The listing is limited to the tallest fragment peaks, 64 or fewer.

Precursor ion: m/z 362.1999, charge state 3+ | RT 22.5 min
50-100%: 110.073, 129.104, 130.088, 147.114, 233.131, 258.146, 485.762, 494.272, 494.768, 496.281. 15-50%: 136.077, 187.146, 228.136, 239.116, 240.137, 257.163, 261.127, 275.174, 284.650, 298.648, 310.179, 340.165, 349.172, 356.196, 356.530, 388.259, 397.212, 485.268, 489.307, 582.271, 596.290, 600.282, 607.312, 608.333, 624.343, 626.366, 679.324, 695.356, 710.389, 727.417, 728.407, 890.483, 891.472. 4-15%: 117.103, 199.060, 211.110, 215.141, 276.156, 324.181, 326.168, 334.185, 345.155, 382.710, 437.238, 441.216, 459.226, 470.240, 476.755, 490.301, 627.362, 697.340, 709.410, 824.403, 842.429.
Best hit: PPYTHTIQK
Confidence: 0.99
Modified residues: none | Precursor mass error: +6.1 ppm | Intensity explained: 62% | Taxon: Homo sapiens | Precursor neutral mass: 1083.578 Da | Residues the ladder does not order: none
Peak annotations: 233.131 -> internal-PY-CO; 129.104 -> y1-H2O; 147.114 -> y1; 130.088 -> y1-NH3; 110.073 -> H immonium; 494.272 -> y8(2+); 485.762 -> y8-NH3(2+); 258.146 -> y2-NH3; 356.530 -> p-NH3(3+); 727.417 -> y6; 261.127 -> internal-PY; 136.077 -> Y immonium; 356.196 -> p-H2O(3+); 489.307 -> y4; 890.483 -> y7; 349.172 -> b6(2+); 298.648 -> b5(2+); 239.116 -> internal-TH; 485.268 -> y8-H2O(2+); 340.165 -> b3-H2O; 626.366 -> y5; 275.174 -> y2; 596.290 -> b5; 187.146 -> internal-TI-CO; 600.282 -> internal-PYTHT; 679.324 -> b6-H2O; 257.163 -> y2-H2O; 710.389 -> y6-NH3; 388.259 -> y3; 215.141 -> internal-TI; 459.226 -> b4; 441.216 -> b4-H2O; 709.410 -> y6-H2O; 697.340 -> b6

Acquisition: Source organism: Homo sapiens. Fragmentation by HCD.